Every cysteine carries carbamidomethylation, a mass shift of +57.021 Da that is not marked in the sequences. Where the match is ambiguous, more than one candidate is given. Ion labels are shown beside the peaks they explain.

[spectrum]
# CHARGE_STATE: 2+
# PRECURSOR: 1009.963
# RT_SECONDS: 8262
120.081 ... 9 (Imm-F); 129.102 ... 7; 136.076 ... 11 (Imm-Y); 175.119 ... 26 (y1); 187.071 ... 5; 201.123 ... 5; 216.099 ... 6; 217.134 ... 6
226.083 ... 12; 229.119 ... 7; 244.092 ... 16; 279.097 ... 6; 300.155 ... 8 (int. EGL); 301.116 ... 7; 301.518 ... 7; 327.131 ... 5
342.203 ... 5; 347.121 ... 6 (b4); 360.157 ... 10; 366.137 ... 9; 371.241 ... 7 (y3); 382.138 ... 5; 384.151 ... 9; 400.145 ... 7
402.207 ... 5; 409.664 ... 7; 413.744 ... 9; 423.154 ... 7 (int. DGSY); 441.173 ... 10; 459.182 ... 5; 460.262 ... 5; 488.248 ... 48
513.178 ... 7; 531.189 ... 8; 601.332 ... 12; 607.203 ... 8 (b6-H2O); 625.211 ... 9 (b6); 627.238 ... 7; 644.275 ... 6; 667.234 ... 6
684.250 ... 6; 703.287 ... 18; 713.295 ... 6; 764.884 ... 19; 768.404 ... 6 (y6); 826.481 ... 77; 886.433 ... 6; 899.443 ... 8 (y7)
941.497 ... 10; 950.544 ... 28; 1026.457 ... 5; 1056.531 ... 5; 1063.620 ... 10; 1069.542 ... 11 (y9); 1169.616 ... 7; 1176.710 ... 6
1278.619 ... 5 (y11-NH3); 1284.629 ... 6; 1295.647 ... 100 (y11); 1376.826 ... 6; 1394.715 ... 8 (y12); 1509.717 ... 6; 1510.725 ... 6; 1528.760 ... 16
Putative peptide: SDGSYDVPEGLMYSFPVR
Reliability: 99%
Other contenders: n/a
Mods: none
Formula: C90H131N21O30S
Backbone bonds with an ion: 8 of 17
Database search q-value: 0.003
Cleavage: one end was not made by the enzyme

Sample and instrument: Sample: Dreissena rostriformis bugensis. Recorded for this sample: material: digestive gland. Proteolysis was carried out with trypsin. Instrument | Q Exactive HF-X.